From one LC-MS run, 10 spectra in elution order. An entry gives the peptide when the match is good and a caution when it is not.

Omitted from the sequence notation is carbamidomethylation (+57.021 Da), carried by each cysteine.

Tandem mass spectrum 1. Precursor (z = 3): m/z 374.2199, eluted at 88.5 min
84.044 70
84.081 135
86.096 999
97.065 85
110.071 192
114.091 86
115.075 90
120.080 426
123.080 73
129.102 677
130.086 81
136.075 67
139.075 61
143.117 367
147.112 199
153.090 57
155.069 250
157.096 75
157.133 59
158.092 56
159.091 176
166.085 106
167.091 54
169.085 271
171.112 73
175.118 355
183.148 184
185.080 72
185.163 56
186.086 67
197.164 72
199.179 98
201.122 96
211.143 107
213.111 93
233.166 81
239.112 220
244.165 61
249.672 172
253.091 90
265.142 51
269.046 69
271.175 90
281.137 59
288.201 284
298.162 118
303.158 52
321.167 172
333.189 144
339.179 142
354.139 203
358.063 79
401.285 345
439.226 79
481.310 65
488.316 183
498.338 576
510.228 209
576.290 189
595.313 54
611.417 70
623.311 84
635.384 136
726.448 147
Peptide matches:
  GVTHN(+0.98)IPLLR	very strong, 99%
Mods: deamidation on N5
Observed mass: 1119.638 Da
Annotation:
* 86.096 = Imm-L/I
* 129.102 = a2
* 498.338 = y4
* 175.118 = y1
* 401.285 = y3
* 288.201 = y2
* 239.112 = internal-TH
* 510.228 = b5
* 354.139 = internal-THN(+0.98)
* 110.071 = Imm-H
* 183.148 = internal-IP-CO
* 249.672 = y4(2+)
* 726.448 = y6
* 211.143 = internal-IP
* 201.122 = internal-VT
* 253.091 = internal-HN(+0.98)
* 271.175 = y2-NH3
* 623.311 = b6
* 157.096 = b2
* 611.417 = y5
* 481.310 = y4-NH3
* 158.092 = y1-NH3
* 595.313 = a6
* 303.158 = b6-H2O(2+)

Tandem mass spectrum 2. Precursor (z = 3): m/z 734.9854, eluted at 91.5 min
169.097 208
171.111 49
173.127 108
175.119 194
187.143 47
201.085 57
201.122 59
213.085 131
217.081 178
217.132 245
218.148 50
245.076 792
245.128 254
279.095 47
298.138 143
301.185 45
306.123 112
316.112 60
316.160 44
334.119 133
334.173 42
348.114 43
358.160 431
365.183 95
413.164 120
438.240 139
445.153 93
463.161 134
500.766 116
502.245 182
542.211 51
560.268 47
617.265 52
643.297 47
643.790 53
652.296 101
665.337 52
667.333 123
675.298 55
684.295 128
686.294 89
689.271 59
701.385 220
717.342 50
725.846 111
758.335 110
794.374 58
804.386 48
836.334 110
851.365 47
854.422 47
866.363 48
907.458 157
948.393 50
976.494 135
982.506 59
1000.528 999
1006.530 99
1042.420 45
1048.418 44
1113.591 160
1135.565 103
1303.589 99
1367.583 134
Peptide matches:
  FPAEDEFPDLSSHNN(+0.98)HM(+15.99)AK	strong, 95%
Mods: deamidation on N15 and oxidation on M17
Observed mass: 2201.934 Da
Annotation:
* 245.128 = b2
* 217.132 = a2
* 502.245 = y4
* 438.240 = y4-CH4SO
* 1367.583 = y12
* 684.295 = y12(2+)
* 836.334 = b7
* 652.296 = y12-CH4SO(2+)
* 1303.589 = y12-CH4SO
* 365.183 = y3
* 201.122 = y2-NH3
* 689.271 = b6
* 675.298 = y12-H2O(2+)
* 617.265 = y5
* 542.211 = b5-H2O
* 218.148 = y2
* 851.365 = b15(2+)
* 1042.420 = y9
* 301.185 = y3-CH4SO
* 316.160 = b3
* 1048.418 = b9

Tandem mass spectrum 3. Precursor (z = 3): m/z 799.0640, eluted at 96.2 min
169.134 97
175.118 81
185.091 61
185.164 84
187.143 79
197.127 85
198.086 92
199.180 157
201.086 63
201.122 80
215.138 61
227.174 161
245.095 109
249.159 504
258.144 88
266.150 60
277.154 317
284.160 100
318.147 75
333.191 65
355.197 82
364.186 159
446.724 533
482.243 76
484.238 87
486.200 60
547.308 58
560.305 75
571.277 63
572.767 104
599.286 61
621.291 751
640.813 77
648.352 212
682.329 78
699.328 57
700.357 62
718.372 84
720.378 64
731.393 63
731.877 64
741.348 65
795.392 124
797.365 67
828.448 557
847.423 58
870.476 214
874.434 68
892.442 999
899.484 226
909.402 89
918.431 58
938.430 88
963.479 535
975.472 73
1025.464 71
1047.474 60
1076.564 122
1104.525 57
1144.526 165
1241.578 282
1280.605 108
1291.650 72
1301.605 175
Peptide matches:
  YLSPVSAEGAQ(+0.98)GGTIAPM(+15.99)TGTIEK	strong, 90%
  YLSPVSAEGAQGGTIAPM(+15.99)TGTIEK at M+1	very weak, 5%
Mods: deamidation on Q11 and oxidation on M18
Observed mass: 2394.170 Da
Annotation for the first candidate:
* 892.442 = y8
* 828.448 = y8-CH4SO
* 963.479 = y9
* 446.724 = y8(2+)
* 249.159 = a2
* 277.154 = b2
* 899.484 = y9-CH4SO
* 648.352 = y6
* 1301.605 = b14-H2O
* 1144.526 = b12-NH3
* 364.186 = b3
* 795.392 = y7
* 1076.564 = y10
* 245.095 = internal-PM(+15.99)
* 284.160 = internal-SPV
* 169.134 = internal-PV-CO
* 258.144 = y2-H2O
* 484.238 = internal-PVSAE
* 197.127 = internal-PV
* 718.372 = b7
* 355.197 = internal-PVSA
* 201.122 = internal-LS
* 187.143 = internal-TI-CO
* 482.243 = y9(2+)
* 560.305 = b5
* 975.472 = b10
* 1291.650 = y13
* 874.434 = y8-H2O
* 731.393 = y7-CH4SO
* 201.086 = internal-AE
* 700.357 = b7-H2O
* 185.091 = internal-SP
* 215.138 = internal-TI
* 266.150 = internal-SPV-H2O
* 847.423 = b8
* 547.308 = y5
* 918.431 = y19(2+)
* 1104.525 = b11

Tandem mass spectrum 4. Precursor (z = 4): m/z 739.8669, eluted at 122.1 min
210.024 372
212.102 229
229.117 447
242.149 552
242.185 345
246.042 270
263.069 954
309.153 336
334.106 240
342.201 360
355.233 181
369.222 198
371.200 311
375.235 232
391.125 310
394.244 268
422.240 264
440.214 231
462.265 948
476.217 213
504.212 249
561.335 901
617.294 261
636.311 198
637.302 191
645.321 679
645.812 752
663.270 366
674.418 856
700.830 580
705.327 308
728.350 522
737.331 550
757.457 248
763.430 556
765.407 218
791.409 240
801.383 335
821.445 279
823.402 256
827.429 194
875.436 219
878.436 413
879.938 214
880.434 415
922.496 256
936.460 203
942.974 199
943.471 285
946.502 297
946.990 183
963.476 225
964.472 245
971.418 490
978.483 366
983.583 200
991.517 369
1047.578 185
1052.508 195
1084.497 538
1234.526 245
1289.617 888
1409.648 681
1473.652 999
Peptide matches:
  GAGEGYQPPNIILDIQPGGNHVIEDSHK at M+1	moderate, 75%
  GAGEGYQPPNIILDIQ(+0.98)PGGNHVIEDSHK	very weak, 10%
  anything else	very weak, 15%
Observed mass: 2955.438 Da (M+1 peak)
Annotation for the first candidate:
* 1289.617 = y12
* 645.321 = y12(2+)
* 700.830 = y13-NH3(2+)
* 1084.497 = b11
* 728.350 = y6
* 971.418 = b10
* 880.434 = y16(2+) iso1
* 663.270 = b7
* 342.201 = internal-ILD
* 309.153 = internal-PPN
* 371.200 = y3
* 422.240 = internal-PPNI
* 823.402 = y15(2+)
* 964.472 = y8
* 212.102 = internal-PGG
* 879.938 = y16(2+)
* 636.311 = y12-H2O(2+)
* 827.429 = y7

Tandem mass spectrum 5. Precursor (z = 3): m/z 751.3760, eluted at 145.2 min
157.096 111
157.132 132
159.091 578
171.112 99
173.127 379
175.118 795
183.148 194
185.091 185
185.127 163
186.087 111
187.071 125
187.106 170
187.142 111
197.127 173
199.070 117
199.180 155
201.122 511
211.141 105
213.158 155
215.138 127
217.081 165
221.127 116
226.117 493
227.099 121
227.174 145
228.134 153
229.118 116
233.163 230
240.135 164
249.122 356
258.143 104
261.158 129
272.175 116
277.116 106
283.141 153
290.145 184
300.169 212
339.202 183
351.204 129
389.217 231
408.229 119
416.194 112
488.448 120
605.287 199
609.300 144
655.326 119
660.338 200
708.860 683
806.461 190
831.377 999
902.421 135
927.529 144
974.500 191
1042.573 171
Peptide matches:
  LFQIPQISYASTAPELSDDR at M+1	moderate, 80%
  LFQIPQ(+0.98)ISYASTAPELSDDR	very weak, 10%
Observed mass: 2251.106 Da (M+1 peak)
Annotation for the first candidate:
* 831.377 = y7
* 175.118 = y1
* 389.217 = b3
* 233.163 = a2
* 605.287 = y5
* 290.145 = y2
* 339.202 = internal-QIP
* 927.529 = b8
* 902.421 = y8
* 261.158 = b2
* 416.194 = y7(2+)

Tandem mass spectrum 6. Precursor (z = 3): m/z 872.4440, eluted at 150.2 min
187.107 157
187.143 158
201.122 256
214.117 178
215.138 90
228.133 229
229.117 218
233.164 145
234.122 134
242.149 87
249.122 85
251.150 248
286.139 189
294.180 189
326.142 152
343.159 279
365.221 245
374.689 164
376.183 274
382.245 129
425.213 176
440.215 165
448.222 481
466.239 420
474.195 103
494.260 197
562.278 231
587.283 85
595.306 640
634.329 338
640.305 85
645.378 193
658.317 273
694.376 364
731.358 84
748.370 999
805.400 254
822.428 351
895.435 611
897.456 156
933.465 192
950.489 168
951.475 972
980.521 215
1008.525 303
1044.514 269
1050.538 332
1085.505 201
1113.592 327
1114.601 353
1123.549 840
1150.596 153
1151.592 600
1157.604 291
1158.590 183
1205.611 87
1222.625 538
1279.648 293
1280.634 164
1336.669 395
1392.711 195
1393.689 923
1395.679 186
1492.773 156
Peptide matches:
  LHGGTPANFLDVGGGATVQ(+0.98)QVTEAFK	strong, 95%
Mods: deamidation on Q19
Observed mass: 2614.310 Da
Annotation:
* 748.370 = b8
* 951.475 = y8
* 1393.689 = b15
* 1123.549 = b11
* 595.306 = y5
* 895.435 = b9
* 1151.592 = y10
* 1222.625 = b12
* 448.222 = b9(2+)
* 466.239 = b5
* 1336.669 = b14
* 694.376 = y6
* 822.428 = y7
* 634.329 = b7
* 1050.538 = y9
* 1008.525 = b10
* 1279.648 = b13
* 376.183 = internal-FLD
* 658.317 = internal-PANFLD
* 201.122 = internal-TV
* 805.400 = y7-NH3
* 251.150 = b2
* 365.221 = y3
* 562.278 = b11(2+)
* 228.133 = internal-QV
* 229.117 = internal-LD
* 494.260 = y4
* 933.465 = y8-H2O
* 294.180 = y2
* 214.117 = internal-VGG
* 374.689 = b8(2+)
* 1492.773 = y15

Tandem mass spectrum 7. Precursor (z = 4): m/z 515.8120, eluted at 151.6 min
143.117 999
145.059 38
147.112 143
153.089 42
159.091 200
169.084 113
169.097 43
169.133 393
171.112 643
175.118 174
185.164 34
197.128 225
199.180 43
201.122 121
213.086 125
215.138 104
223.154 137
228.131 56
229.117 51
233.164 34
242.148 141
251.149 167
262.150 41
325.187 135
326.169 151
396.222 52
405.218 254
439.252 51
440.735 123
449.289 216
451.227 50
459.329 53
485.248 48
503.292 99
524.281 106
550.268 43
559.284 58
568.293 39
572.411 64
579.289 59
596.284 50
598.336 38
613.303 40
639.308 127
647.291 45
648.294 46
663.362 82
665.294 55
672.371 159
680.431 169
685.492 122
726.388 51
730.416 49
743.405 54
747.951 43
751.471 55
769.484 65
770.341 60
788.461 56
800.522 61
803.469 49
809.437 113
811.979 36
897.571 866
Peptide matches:
  GLAPVQAYLHIPDIIK(+14.02)VAK	moderate, 80%
  GLAPVQAYLHIPDIIKVAK(+14.02)	very weak, 5%
  anything else	very weak, 15%
Observed mass: 2059.219 Da
Annotation for the first candidate:
* 143.117 = a2
* 897.571 = y8
* 171.112 = b2
* 169.133 = internal-PV-CO
* 197.128 = internal-PV
* 449.289 = y8(2+)
* 680.431 = internal-PDIIK(+14.02)V
* 251.149 = internal-LH
* 672.371 = internal-PVQAYL
* 326.169 = internal-IPD
* 147.112 = y1
* 242.148 = b3
* 223.154 = internal-LH-CO
* 325.187 = internal-PVQ
* 213.086 = internal-PD
* 685.492 = y6
* 201.122 = y2-NH3
* 572.411 = y5
* 800.522 = y7
* 559.284 = internal-PVQAY
* 228.131 = internal-VQ
* 459.329 = y4
* 396.222 = internal-APVQ
* 439.252 = internal-IPDI
* 229.117 = internal-DI
* 803.469 = y14-NH3(2+)
* 485.248 = internal-AYLH
* 747.951 = y13(2+)
* 169.097 = internal-AP
* 811.979 = y14(2+)

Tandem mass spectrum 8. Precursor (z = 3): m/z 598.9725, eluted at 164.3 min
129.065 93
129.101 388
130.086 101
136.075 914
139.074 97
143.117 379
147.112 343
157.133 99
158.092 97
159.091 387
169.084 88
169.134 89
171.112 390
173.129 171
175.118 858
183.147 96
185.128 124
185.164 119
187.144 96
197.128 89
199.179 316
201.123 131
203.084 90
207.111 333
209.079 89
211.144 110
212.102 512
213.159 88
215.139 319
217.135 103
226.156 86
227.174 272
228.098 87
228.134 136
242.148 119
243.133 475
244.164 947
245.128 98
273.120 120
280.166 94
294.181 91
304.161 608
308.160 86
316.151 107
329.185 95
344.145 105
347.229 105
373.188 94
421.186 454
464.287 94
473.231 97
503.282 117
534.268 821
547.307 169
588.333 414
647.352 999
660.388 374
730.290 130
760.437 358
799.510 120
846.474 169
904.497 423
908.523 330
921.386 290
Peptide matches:
  IGSEEFEELLLLMDR at M+1	very strong, 99%
Mods: none
Observed mass: 1793.896 Da (M+1 peak)
Annotation:
* 647.352 = y5
* 175.118 = y1
* 534.268 = y4
* 421.186 = y3
* 171.112 = b2
* 143.117 = a2
* 760.437 = y6
* 921.386 = b8
* 273.120 = y2-NH3
* 158.092 = y1-NH3

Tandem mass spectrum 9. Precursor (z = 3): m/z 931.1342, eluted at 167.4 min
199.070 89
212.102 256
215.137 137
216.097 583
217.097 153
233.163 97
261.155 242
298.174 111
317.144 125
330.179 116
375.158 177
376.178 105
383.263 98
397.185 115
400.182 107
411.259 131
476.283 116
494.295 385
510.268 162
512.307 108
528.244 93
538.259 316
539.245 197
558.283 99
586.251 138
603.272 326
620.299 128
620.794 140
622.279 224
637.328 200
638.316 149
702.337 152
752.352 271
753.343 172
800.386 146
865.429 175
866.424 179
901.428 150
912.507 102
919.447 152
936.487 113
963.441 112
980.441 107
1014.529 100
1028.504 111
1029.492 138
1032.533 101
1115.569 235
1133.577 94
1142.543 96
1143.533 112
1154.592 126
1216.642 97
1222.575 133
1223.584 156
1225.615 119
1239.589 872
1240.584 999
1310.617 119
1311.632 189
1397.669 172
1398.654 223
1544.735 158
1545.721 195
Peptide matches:
  SQTTGFPSLITIFSAPNYLDVYN(+0.98)NK	weak, 55%
  SQTTGFPSLITIFSAPNYLDVYNNK at M+1	very weak, 30%
  SQTTGFPSLITIFSAPN(+0.98)YLDVYNNK	very weak, 10%
Observed mass: 2790.381 Da
Annotation for the first candidate:
* 1240.584 = y10
* 216.097 = b2
* 603.272 = internal-PNYLD
* 212.102 = internal-PN
* 261.155 = y2
* 1115.569 = b11-H2O
* 622.279 = b6
* 1398.654 = y12
* 539.245 = y4
* 1545.721 = y13
* 1311.632 = y11
* 866.424 = y7
* 753.343 = y6
* 1223.584 = y10-H2O iso1
* 919.447 = b9
* 901.428 = b9-H2O
* 638.316 = y5
* 620.794 = y10(2+)
* 1029.492 = y8
* 215.137 = internal-IT
* 1222.575 = y10-H2O
* 411.259 = internal-PSLI
* 317.144 = b3
* 1143.533 = y9
* 298.174 = internal-PSL
* 1028.504 = y18-NH3(2+)
* 512.307 = internal-PSLIT
* 400.182 = b4-H2O
* 376.178 = y3
* 1032.533 = b10
* 1014.529 = b10-H2O
* 1133.577 = b11
* 199.070 = b2-NH3

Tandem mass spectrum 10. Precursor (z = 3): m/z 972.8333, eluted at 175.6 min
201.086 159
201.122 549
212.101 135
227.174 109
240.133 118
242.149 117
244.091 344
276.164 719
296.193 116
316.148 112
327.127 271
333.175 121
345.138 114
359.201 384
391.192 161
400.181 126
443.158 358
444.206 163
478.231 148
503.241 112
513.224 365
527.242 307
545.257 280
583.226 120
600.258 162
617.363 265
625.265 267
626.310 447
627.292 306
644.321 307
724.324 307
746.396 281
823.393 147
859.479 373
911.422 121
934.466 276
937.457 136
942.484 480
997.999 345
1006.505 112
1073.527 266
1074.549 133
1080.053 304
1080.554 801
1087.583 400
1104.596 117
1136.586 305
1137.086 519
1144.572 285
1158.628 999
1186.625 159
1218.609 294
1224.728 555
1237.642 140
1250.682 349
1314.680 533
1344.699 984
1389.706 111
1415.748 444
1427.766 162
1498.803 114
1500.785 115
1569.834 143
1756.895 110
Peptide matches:
  LSDQTVLFQ(+0.98)GAGEAALGIAHLVVM(+15.99)AMEK	moderate, 65%
  LSDQTVLFQGAGEAALGIAHLVVM(+15.99)AMEK at M+1	very weak, 20%
Observed mass: 2915.478 Da
Annotation for the first candidate:
* 1080.554 = y21(2+)
* 201.122 = b2
* 1314.680 = y12
* 1137.086 = y22(2+)
* 942.484 = y19(2+)
* 626.310 = b6-H2O
* 1250.682 = y12-CH4SO
* 997.999 = y20-H2O(2+)
* 244.091 = internal-DQ
* 644.321 = b6
* 527.242 = b5-H2O
* 724.324 = y6
* 627.292 = b6-NH3
* 1218.609 = b12
* 1144.572 = y10
* 545.257 = b5
* 327.127 = internal-DQT-H2O
* 625.265 = y5
* 1073.527 = y9
* 444.206 = b4
* 1427.766 = y13
* 201.086 = internal-EA
* 1186.625 = y23(2+)
* 478.231 = y4
* 823.393 = y7
* 1569.834 = y15
* 242.149 = internal-ALG
* 1498.803 = y14
* 345.138 = internal-DQT
* 316.148 = b3

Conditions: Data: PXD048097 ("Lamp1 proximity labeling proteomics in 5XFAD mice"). This one is from Mus musculus. The sample: treatment: proximity labeling with Lamp1 bait. Digest: trypsin. These are HCD spectra acquired on Q Exactive.